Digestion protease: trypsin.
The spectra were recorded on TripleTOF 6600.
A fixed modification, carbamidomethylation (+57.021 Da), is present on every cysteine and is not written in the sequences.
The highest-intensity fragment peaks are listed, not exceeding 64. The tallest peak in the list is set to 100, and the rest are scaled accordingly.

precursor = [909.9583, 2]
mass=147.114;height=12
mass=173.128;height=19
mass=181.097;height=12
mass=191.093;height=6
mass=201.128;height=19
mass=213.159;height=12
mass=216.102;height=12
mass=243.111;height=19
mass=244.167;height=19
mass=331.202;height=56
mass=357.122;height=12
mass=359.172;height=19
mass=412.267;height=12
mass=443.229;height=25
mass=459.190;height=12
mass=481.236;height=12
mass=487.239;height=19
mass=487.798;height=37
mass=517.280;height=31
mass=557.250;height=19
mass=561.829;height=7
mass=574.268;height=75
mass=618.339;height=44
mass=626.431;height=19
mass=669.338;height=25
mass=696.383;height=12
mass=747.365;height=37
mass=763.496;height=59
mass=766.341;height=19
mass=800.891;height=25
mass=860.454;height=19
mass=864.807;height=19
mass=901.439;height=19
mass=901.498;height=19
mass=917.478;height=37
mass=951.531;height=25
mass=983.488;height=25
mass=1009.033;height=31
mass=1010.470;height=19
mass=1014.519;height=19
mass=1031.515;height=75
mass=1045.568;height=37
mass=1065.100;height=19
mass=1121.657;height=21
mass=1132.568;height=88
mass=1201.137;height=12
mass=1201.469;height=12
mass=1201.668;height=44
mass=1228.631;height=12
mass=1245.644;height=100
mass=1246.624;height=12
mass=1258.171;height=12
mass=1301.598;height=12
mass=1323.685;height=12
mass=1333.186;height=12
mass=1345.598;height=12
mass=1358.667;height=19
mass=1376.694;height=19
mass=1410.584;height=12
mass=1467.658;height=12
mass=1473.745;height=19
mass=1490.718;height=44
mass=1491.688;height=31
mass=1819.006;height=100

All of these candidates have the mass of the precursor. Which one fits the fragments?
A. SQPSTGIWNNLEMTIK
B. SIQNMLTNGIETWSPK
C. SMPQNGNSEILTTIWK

B, i.e. SIQNMLTNGIETWSPK.

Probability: 0.99
Assigned peaks: 147.11 y1, 244.17 y2, 331.20 y3, 517.28 y4, 747.37 y6, 860.45 y7, 917.48 y8, 1031.52 y9, 1132.57 y10, 1245.64 y11, 1376.69 y12, 1490.72 y13, 443.23 b4, 574.27 b5, 1228.63 y11-NH3, 1358.67 y12-H2O, 800.89 y14-H2O^2, 557.25 b5-NH3, 669.34 b6-H2O, 173.13 a2, 901.44 prec-NH3^2, 243.11 internal QN, 487.24 internal IQNM